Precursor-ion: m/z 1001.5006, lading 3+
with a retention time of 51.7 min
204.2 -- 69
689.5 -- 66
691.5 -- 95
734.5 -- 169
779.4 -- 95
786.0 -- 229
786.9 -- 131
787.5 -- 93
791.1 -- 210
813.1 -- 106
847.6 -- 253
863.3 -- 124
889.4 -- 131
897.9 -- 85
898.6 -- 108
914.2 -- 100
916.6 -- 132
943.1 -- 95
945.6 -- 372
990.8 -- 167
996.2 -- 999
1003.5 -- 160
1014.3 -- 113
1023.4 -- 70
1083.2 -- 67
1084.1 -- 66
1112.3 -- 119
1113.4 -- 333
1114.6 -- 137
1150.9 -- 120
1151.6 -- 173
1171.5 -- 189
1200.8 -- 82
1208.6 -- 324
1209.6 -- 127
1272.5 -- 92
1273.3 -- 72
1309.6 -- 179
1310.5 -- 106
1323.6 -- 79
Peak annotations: {"779.4": "y7", "1023.4": "y9", "1151.6": "y10", "1208.6": "y11", "1309.6": "y12", "945.6": "y17^2+", "1014.3": "y18^2+", "1113.4": "b9", "734.5": "b12^2+", "791.1": "b13^2+", "847.6": "b14^2+", "897.9": "b15^2+", "990.8": "b17^2+", "1114.6": "b9 isotope", "1209.6": "y11 isotope", "1310.5": "y12 isotope"}
Peptide call: NGPYRQLFHPEQLITGKEDAANNYAR
Reliability: 90%
Monoisotopic mass: 3001.4795 Da | Precursor mass error: +0.2 ppm | Bond coverage: 9 of 25 | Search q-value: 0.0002 | Protein match: Tubulin alpha-4A chain (Tuba4a, P68368) | Location: 80-105 | Protein's organism: Mus musculus | Residues whose order the peaks leave open: N1-F8, P10-Q12, E18-D19, A20-R26

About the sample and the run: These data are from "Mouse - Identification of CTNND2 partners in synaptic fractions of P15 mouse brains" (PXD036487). Sample source (organism): Mus musculus. Recorded for this sample: strain: Swiss; material: brain synaptic membrane fraction; time: postnatal day 15. Protein digestion was performed with trypsin. How were the spectra acquired? On Orbitrap Fusion, using HCD. Fragment tolerance: 0.5 m/z.